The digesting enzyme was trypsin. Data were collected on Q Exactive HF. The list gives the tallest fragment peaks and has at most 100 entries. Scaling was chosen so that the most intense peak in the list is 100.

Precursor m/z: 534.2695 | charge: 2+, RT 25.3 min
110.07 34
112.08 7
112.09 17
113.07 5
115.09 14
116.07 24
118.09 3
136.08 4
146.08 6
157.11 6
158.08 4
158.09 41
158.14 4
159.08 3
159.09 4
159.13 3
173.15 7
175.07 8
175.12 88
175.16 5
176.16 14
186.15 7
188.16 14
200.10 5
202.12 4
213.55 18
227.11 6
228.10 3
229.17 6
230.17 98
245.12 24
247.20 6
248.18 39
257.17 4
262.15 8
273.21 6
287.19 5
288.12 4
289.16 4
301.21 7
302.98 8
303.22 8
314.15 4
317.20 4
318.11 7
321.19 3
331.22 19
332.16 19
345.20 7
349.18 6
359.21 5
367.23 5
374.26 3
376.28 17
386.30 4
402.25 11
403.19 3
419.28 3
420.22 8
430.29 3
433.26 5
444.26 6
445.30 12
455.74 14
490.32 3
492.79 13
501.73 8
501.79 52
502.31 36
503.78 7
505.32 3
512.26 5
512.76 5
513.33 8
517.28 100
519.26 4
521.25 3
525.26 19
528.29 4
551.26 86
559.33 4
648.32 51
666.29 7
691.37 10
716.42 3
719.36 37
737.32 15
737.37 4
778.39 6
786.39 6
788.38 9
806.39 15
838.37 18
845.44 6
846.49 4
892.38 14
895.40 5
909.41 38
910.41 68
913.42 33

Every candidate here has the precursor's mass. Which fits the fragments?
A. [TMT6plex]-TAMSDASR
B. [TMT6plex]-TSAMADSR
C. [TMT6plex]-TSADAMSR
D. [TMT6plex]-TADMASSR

D. The number of matched b and y ions is 7 for A, 6 for B, 5 for C and 13 for D.

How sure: 99%
Peak annotations:
517.28  b3
230.17  cleaved tag
175.12  y1
551.26  y5
648.32  b4
158.09  y1-17
719.36  b5
245.12  y2-17
332.16  y3-17
525.26  parent-18(2+)
331.22  b1
112.09  R-17 immonium
806.39  b6
737.32  y7
402.25  b2
691.37  a5
788.38  b6-18
420.22  y4
262.15  y2
303.22  a1
666.29  y6
318.11  int. ADM
349.18  y3
157.11  y1-18
778.39  a6
374.26  a2
403.19  y4-17